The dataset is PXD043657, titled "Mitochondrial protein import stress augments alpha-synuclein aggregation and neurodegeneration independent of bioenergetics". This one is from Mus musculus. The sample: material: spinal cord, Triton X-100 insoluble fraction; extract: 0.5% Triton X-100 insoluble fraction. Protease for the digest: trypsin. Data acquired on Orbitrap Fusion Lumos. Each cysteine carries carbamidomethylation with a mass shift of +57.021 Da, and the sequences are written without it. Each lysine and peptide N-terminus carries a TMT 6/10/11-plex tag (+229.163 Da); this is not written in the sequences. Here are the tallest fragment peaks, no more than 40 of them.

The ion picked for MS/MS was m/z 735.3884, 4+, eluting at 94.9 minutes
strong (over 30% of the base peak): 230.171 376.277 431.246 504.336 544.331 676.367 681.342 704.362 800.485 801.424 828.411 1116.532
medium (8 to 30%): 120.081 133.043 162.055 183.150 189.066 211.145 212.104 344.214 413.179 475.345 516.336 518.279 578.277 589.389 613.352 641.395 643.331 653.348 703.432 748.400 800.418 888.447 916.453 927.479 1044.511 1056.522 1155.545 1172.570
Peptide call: NSLCPSGGNILTPLLQQDCHQK (very strong)
Bond coverage: 14 of 21
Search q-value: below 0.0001
Source protein: CD81 antigen (Cd81, P35762)
Position in protein: 172-193
Neutral mass: 2937.524 Da
Residues whose order the peaks leave open: P5-S6, G7-N9, I10-T12, P13-L14, D18-C19
What each peak is: [(376.277, "y1"), (504.336, "y2"), (641.395, "y3"), (916.453, "y5"), (1044.511, "y6"), (1172.570, "y7"), (643.331, "y8^2+"), (748.400, "y10^2+"), (344.214, "b1"), (431.246, "b2"), (544.331, "b3"), (704.362, "b4"), (888.447, "b6"), (1116.532, "b9"), (1155.545, "y7-NH3"), (578.277, "y7-NH3^2+"), (516.336, "a3"), (676.367, "a4"), (183.150, "int. PL-CO"), (211.145, "int. PL"), (413.179, "int. PSGGN"), (133.043, "immonium C(cam)"), (230.171, "cleaved tag")]